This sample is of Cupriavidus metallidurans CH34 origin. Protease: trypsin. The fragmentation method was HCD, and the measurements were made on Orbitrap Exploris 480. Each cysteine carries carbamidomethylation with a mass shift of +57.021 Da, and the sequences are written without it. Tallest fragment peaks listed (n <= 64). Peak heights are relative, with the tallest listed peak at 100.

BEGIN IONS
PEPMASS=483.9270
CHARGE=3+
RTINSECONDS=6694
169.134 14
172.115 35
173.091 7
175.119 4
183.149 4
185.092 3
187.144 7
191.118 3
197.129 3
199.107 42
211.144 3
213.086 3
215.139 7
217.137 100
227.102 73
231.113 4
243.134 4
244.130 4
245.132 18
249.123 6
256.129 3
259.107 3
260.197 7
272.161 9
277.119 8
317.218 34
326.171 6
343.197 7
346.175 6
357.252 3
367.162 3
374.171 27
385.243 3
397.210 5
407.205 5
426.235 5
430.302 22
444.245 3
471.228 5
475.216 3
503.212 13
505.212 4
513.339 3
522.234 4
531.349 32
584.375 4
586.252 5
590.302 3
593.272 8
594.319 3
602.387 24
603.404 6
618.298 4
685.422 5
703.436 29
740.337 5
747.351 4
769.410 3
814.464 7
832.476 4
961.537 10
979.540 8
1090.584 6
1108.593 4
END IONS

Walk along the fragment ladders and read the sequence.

For precursor m/z 483.9270 and charge 3+: neutral mass 1448.759 Da.

The y series is read from the C-terminus and starts from water plus a proton (19.018):
y2 260.197: +241.179 = perhaps K + L/I (order unknown)
y3 317.218: +57.021 = G
y4 430.302: +113.084 = L/I
y5 531.349: +101.047 = T
y6 602.387: +71.038 = A
y7 703.436: +101.049 = T
y8 832.476: +129.040 = E
y9 979.540: +147.064 = F
y10 1108.593: +129.053 = E
Difference between MH+ and the last y ion: 341.17 = an unresolved gap

The b-ion series, read from the N-terminus, with a start of 1.007 (one proton):
b2 245.132: +244.125 = perhaps F + P, or L/I + M (order unknown)
b4 471.228: +226.096 = perhaps E + P (order unknown)
b5 618.298: +147.070 = F

b 245.132 plus y 1108.593 differs from the neutral mass plus two protons by 97.05 = P

These singly charged ions give only part of the sequence: {244.125}PEFETATLG{241.179}. L = Leu or Ile.

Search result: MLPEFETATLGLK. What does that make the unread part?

The gap of 244.125 is ML, calculated 244.125.
The gap of 241.179 is LK, calculated 241.179.
Peptide mass: 1448.759 Da (calculated).

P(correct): 99%
Marked peaks: [(173.091, "internal TA"), (183.149, "internal LP-CO"), (187.144, "internal TL-CO"), (197.129, "internal TL-H2O"), (199.107, "internal PE-CO"), (211.144, "internal LP"), (215.139, "internal TL"), (217.137, "a2"), (227.102, "internal PE"), (245.132, "b2"), (249.123, "internal EF-CO"), (259.107, "internal EF-H2O"), (260.197, "y2"), (272.161, "internal TLG"), (277.119, "internal EF"), (317.218, "y3"), (343.197, "internal ATLG"), (374.171, "internal PEF"), (385.243, "internal TLGL"), (430.302, "y4"), (471.228, "b4"), (503.212, "internal PEFE"), (513.339, "y5-H2O"), (531.349, "y5"), (584.375, "y6-H2O"), (590.302, "a5"), (594.319, "y11-H2O(2+)"), (602.387, "y6"), (618.298, "b5"), (685.422, "y7-H2O"), (703.436, "y7"), (814.464, "y8-H2O"), (832.476, "y8"), (961.537, "y9-H2O"), (979.540, "y9"), (1090.584, "y10-H2O"), (1108.593, "y10")]
Another precursor seems to contribute: LEAPLDAFADTMR/3 at m/z 483.91, with y1 175.119, b2 243.134, y3 407.205, y4 522.234, y5 593.272, y6 740.337